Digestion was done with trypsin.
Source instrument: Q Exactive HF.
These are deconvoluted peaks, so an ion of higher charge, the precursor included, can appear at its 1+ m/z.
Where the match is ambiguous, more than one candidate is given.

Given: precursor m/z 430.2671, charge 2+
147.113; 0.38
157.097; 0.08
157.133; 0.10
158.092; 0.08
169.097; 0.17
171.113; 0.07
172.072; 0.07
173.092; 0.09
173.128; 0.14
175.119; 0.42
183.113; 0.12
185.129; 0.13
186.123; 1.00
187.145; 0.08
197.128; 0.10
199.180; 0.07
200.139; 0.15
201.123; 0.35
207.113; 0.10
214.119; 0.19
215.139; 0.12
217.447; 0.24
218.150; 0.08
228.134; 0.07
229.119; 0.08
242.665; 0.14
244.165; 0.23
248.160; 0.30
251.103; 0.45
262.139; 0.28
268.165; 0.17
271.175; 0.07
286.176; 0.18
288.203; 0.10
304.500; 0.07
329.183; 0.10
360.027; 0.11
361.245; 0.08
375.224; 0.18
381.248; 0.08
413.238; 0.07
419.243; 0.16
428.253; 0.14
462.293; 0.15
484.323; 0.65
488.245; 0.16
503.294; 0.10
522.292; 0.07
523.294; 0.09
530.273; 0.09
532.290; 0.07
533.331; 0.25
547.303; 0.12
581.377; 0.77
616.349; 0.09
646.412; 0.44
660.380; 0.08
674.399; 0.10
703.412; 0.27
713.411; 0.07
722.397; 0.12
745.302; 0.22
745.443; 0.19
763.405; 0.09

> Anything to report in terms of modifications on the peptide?
No, nothing to report.

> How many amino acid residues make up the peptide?
A total of 8 residues.

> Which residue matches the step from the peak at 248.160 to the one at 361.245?
Observed difference: 113.085. Matching residue: leucine or isoleucine (L/I). Residue mass: 113.084.

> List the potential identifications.
1) NVLATITK, near certain

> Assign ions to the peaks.
147.11 y1, 186.12 a2, 214.12 b2, 248.16 y2, 268.17 internal LAT-18, 286.18 internal LAT, 361.25 y3, 462.29 y4, 533.33 y5, 646.41 y6, 713.41 b7

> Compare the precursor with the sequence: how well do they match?
Expected m/z 430.2660; deviation +2.5 ppm.